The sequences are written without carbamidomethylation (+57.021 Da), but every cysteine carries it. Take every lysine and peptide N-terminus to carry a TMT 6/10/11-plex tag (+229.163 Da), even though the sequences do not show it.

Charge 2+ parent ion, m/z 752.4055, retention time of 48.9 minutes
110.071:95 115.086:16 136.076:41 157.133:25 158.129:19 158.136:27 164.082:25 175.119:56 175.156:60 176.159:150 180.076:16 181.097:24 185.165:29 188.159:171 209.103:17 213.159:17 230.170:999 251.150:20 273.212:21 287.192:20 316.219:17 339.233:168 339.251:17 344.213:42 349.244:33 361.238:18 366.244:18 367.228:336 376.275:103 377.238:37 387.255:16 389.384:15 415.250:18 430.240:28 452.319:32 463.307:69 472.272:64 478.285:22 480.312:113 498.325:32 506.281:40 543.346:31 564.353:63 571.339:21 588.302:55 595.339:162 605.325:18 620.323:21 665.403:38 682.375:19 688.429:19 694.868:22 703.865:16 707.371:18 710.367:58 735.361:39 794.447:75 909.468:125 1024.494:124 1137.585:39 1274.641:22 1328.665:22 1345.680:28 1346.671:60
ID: HLN[Deamidated]DETTSK (confidence 99%)
Theoretical neutral mass: 1502.7982 Da | Error: -1.2 ppm | Explained intensity: 63% | From protein: CYFIP-related Rac1 interactor B (CYRIB, Q9NUQ9) | Protein positions: 309-317 | Protein's organism: Homo sapiens | Order taken from the database: none
Assigned peaks:
m/z 230.170: tag ion
m/z 367.228: b1
m/z 339.233: a1
m/z 595.339: b3
m/z 909.468: y6
m/z 1024.494: y7
m/z 480.312: b2
m/z 376.275: y1
m/z 110.071: immonium H
m/z 794.447: y5
m/z 463.307: y2
m/z 564.353: y3
m/z 710.367: b4
m/z 1137.585: y8
m/z 665.403: y4
m/z 452.319: a2
m/z 682.375: a4

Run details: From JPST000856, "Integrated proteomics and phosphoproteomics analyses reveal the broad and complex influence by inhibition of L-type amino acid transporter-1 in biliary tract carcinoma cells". Species sampled: Homo sapiens. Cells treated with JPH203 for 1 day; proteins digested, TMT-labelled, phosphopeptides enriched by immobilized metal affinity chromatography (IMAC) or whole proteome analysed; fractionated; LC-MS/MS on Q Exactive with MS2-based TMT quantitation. Sample details: strain: KKU-100; material: biliary tract cancer cells; extract: whole proteome. Enzymatic digestion was performed using trypsin. Tandem mass spectra were obtained on Q Exactive.